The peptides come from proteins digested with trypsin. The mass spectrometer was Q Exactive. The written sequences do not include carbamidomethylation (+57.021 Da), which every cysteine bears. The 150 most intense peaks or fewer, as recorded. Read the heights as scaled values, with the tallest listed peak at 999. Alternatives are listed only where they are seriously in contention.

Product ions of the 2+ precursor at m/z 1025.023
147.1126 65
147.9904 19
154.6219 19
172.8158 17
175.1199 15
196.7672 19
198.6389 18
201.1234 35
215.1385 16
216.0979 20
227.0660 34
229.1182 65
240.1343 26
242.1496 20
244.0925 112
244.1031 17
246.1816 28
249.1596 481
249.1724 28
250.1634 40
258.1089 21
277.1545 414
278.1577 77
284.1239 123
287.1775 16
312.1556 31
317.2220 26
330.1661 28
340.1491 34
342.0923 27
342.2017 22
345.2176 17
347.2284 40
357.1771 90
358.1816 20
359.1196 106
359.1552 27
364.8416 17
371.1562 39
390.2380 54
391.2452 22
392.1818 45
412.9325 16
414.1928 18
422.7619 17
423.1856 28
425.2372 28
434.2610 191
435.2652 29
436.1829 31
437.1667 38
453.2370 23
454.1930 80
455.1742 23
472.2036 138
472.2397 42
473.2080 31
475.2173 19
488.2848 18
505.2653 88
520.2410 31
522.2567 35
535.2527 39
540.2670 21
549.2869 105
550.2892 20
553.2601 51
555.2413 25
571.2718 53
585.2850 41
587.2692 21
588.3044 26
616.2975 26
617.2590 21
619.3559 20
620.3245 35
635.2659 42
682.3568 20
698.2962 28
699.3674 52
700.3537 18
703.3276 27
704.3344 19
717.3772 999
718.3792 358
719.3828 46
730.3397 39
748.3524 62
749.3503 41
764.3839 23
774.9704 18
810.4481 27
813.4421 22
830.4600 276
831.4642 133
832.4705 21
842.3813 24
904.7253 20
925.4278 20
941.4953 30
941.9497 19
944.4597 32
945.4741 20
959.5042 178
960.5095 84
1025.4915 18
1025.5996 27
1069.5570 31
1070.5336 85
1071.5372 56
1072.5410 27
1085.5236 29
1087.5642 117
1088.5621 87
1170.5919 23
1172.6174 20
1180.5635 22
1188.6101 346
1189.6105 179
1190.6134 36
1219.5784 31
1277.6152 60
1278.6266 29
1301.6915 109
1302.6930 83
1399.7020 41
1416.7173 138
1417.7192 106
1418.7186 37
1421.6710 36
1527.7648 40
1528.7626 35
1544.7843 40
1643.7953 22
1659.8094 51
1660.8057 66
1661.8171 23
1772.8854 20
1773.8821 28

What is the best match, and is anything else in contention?
LYLDQDLTQELPADSTVK
ID confidence: very high

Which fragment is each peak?
- y1, 147.1126
- int. TV, 201.1234
- int. LT, 215.1385
- int. DQ-CO, 216.0979
- int. LD, 229.1182
- int. DQ, 244.0925
- y2, 246.1816
- a2, 249.1596
- a2+i, 250.1634
- int. QE, 258.1089
- b2, 277.1545
- b2+i, 278.1577
- int. PAD, 284.1239
- int. DLT-H2O, 312.1556
- int. DLT, 330.1661
- y3, 347.2284
- int. LDQ, 357.1771
- int. LDQ+i, 358.1816
- int. DQD, 359.1196
- int. TQE, 359.1552
- int. PADS, 371.1562
- b3, 390.2380
- b3+i, 391.2452
- int. YLD, 392.1818
- y4, 434.2610
- y4+i, 435.2652
- int. LDQD, 472.2036
- int. LTQE, 472.2397
- int. LDQD+i, 473.2080
- b4, 505.2653
- int. YLDQ, 520.2410
- y5, 549.2869
- y5+i, 550.2892
- int. PADSTV, 571.2718
- b5-NH3, 616.2975
- y6, 620.3245
- y7-H2O, 699.3674
- y7-NH3, 700.3537
- y7, 717.3772
- y7+i, 718.3792
- y7+2i, 719.3828
- b6-H2O, 730.3397
- b6, 748.3524
- b6+i, 749.3503
- y14-NH3^2, 764.3839
- y8-NH3, 813.4421
- y8, 830.4600
- y8+i, 831.4642
- y8+2i, 832.4705
- y9-H2O, 941.4953
- y9, 959.5042
- y9+i, 960.5095
- y10-H2O, 1069.5570
- y10-NH3, 1070.5336
- y10-NH3+i, 1071.5372
- y10-NH3+2i, 1072.5410
- y10, 1087.5642
- y10+i, 1088.5621
- y11-H2O, 1170.5919
- y11, 1188.6101
- y11+i, 1189.6105
- y11+2i, 1190.6134
- b10, 1219.5784
- y12, 1301.6915
- y12+i, 1302.6930
- y13-NH3, 1399.7020
- y13, 1416.7173
- y13+i, 1417.7192
- y13+2i, 1418.7186
- y14-NH3, 1527.7648
- y14-NH3+i, 1528.7626
- y14, 1544.7843
- y15, 1659.8094
- y15+i, 1660.8057
- y15+2i, 1661.8171
- y16, 1772.8854
- y16+i, 1773.8821

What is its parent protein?
Isoleucine--tRNA ligase, cytoplasmic (iars1, A0A8C4EMX1), residues 1235 to 1252; number of other genes with the same peptide: 1.

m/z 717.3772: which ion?
The annotation at m/z 717.3772 is y7, which stands for the last 7 residues (PADSTVK), charge 1+.